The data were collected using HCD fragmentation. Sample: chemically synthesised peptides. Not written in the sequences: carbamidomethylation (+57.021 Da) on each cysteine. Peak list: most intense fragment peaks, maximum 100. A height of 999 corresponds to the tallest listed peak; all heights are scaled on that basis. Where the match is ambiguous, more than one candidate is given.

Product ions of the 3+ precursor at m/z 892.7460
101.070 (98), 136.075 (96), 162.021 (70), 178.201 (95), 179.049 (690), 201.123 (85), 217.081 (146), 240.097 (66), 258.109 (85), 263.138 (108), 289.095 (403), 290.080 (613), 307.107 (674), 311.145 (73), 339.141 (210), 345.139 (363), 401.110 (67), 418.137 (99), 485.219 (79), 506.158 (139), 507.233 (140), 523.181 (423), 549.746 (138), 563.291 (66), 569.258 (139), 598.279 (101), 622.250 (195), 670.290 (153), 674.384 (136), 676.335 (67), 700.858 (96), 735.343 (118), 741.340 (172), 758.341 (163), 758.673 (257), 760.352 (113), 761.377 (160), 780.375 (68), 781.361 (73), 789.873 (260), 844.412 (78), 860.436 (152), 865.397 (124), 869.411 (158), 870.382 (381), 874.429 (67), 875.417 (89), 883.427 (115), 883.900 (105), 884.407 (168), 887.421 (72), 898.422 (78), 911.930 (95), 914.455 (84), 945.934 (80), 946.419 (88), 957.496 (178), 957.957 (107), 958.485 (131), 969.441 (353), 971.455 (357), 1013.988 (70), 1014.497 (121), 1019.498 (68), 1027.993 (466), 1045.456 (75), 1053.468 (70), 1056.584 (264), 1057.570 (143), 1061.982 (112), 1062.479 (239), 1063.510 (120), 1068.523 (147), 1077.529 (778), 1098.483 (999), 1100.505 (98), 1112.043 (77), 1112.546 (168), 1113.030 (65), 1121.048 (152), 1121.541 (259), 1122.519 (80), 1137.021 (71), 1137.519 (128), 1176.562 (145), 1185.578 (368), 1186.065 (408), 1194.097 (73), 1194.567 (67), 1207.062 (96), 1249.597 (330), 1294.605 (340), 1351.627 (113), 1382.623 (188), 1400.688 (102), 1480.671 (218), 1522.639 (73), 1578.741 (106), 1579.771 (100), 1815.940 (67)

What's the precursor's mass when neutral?
2675.216 Da, where the mass equals 3 times (m/z − 1.00728).

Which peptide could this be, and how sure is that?
GSGHPAYAEVEPVGEKEGFIVSEQC
Confidence in the match: 0.99

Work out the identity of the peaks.
101.070 [imm. Q], 136.075 [imm. Y], 179.049 [y1], 217.081 [internal-SE], 240.097 [internal-EQ-H2O], 258.109 [internal-EQ], 289.095 [y2-H2O], 290.080 [y2-NH3], 307.107 [y2], 311.145 [a4], 339.141 [b4], 345.139 [internal-SEQ], 418.137 [y3-H2O], 485.219 [b10++], 506.158 [y4-NH3], 507.233 [b6], 523.181 [y4], 549.746 [b11++], 598.279 [b12++], 622.250 [y5], 670.290 [b7], 735.343 [y6], 741.340 [b8], 781.361 [y14-NH3++], 789.873 [y14++], 869.411 [b17++], 870.382 [b9], 969.441 [b10], 971.455 [b19++], 1027.993 [b20++], 1068.523 [b21-H2O++], 1077.529 [b21++], 1098.483 [b11], 1112.043 [b22-H2O++], 1112.546 [b22-H2O++ 13C], 1121.048 [b22++], 1121.541 [b22++ 13C], 1176.562 [b23-H2O++], 1185.578 [b23++], 1249.597 [b24++], 1294.605 [b13], 1351.627 [b14], 1382.623 [y12], 1480.671 [b15], 1578.741 [y14]

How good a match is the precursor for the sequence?
A theoretical m/z of 892.7464 puts the error at -0.4 ppm.

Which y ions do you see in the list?
y1, y2, y4, y5, y6, y12 and y14.